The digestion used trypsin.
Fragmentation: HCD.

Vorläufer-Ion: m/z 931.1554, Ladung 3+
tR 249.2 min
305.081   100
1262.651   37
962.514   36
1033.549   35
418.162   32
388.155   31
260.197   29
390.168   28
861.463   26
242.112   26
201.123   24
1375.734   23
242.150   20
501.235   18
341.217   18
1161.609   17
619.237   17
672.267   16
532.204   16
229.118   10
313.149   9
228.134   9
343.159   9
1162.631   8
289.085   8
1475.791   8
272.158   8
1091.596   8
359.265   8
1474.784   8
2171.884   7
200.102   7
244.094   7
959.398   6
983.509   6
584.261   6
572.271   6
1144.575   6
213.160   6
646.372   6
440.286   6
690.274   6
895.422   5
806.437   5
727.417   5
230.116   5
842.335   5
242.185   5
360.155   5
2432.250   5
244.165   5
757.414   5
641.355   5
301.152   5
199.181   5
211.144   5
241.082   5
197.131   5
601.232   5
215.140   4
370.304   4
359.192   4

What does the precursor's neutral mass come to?
The value is 2790.444 Da, the product of (m/z − 1.00728) and 3.

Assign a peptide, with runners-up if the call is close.
(ac)-M(ox)DLNSASTVVLQVLTQATSQDTAVLK
Conf.: confident

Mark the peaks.
260.197 (y2+) | 359.265 (y3+) | 646.372 (y6+) | 861.463 (y8+) | 962.514 (y9+) | 1033.549 (y10+) | 1161.609 (y11+) | 1262.651 (y12+) | 1375.734 (y13+) | 1474.784 (y14+) | 305.081 (b2+) | 418.162 (b3+) | 532.204 (b4+) | 619.237 (b5+) | 690.274 (b6+) | 242.185 (y2-H2O+) | 757.414 (y7-NH3+) | 1144.575 (y11-NH3+) | 241.082 (b2-CH4SO+) | 601.232 (b5-H2O+) | 672.267 (b6-H2O+) | 959.398 (b9-H2O+) | 390.168 (a3+) | 200.102 (int(QA)) | 201.123 (int(TV)) | 213.160 (int(VL)) | 215.140 (int(LT)) | 228.134 (int(LN)) | 229.118 (int(DL)) | 242.150 (int(LQ)) | 244.094 (int(QD)) | 272.158 (int(TAV)) | 301.152 (int(TQA)) | 341.217 (int(VLQ)) | 343.159 (int(DLN)) | 359.192 (int(ASTV)) | 440.286 (int(VVLQ)) | 1475.791 (y14+ iso1)

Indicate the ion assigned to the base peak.
The peak at m/z 305.081 belongs to b2+, i.e. the first 2 residues (MD), charge 1+.